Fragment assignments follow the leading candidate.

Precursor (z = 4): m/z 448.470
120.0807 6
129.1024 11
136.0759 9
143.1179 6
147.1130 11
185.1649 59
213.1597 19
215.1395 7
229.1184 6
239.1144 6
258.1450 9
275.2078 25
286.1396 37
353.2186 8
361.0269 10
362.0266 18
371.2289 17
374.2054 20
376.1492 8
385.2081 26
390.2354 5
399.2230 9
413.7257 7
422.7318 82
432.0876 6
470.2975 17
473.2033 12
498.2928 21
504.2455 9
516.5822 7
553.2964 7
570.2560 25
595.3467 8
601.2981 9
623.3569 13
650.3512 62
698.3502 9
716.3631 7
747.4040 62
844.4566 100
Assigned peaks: 516.5822 -> y12+++; 120.0807 -> imm(F)
Ranked matches:
  [Carbamyl]-TVFAEHISDEC[Carbamidomethyl]KRR - outside chance
Neutral mass: 1789.851 Da

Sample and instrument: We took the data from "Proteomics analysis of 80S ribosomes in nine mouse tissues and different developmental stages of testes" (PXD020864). The material is from Mus musculus. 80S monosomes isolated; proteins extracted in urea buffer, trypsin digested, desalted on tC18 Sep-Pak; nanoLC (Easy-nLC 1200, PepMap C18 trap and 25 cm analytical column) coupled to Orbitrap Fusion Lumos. Recorded for this sample: material: kidney; time: adult; extract: 80S ribosome (monosome) proteins. Enzymatic digestion was performed using trypsin. Spectra were acquired by HCD fragmentation; the instrument was Orbitrap Fusion Lumos.